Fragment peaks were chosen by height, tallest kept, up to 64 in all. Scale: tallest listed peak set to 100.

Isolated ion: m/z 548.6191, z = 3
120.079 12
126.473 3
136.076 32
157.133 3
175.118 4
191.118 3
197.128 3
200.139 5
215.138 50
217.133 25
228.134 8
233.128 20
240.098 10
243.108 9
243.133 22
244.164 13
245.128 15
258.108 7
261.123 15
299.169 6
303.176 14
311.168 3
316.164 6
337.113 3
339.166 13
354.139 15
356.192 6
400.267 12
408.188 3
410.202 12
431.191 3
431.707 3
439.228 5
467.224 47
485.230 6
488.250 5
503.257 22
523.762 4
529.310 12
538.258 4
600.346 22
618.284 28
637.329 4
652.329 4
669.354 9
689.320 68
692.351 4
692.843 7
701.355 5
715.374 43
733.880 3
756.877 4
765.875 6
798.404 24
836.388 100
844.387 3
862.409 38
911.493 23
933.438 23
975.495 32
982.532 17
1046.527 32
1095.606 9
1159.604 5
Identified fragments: 244.16 = y2 +PK; 400.27 = y3 +R; 529.31 = y4 +E; 600.35 = y5 +A; 715.37 = y6 +D; 862.41 = y7 +M(+15.99); 431.71 = y7++; 975.50 = y8 +L; 488.25 = y8++; 1046.53 = y9 +A; 523.76 = y9++; 1159.60 = y10 +L; 637.33 = y11++ +N; 701.36 = y12++ +Q; 765.88 = y13++ +E; 243.13 = b2 +IE; 485.23 = b4 +QN; 669.35 = b6 +LA; 798.40 = y7-CH4SO; 844.39 = y7-H2O; 911.49 = y8-CH4SO; 982.53 = y9-CH4SO; 1095.61 = y10-CH4SO; 692.35 = y12-H2O++; 692.84 = y12-NH3++; 733.88 = y13-CH4SO++; 756.88 = y13-H2O++; 467.22 = b4-H2O; 652.33 = b6-NH3; 215.14 = a2; 200.14 = int NL-CO; 228.13 = int NL; 240.10 = int EQ-H2O; 243.11 = int QN; 258.11 = int EQ; 299.17 = int NLA; 356.19 = int QNL
Call: IEQNLALM(+15.99)DAERPK
Est. probability: 99%
Modified residues: oxidation on M8; Molecular formula: C69H118N20O24S; Calculated mass: 1642.8349 Da; Mass error: +0.4 ppm; Intensity explained: 53%; Bonds covered: 12 of 13; Taxon: Sordaria macrospora; Observed mass: 1642.835 Da; Order not shown by the fragments: P13-K14
Looks chimeric with: YPFADAEQR [z=2] - 175.12 = y1; 261.12 = b2; 303.18 = y2; 408.19 = b3; 503.26 = y4; 618.28 = y5; 689.32 = y6; 836.39 = y7; 933.44 = y8

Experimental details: The sample originates from Sordaria macrospora. Experimental condition: strain: R19027 (wild type); genotype: wild type; genome: PRJNA391581; material: mycelium; time: 7 days; medium: BMM liquid medium; method: trypsin digestion, pH 8. Proteins were proteolysed with trypsin.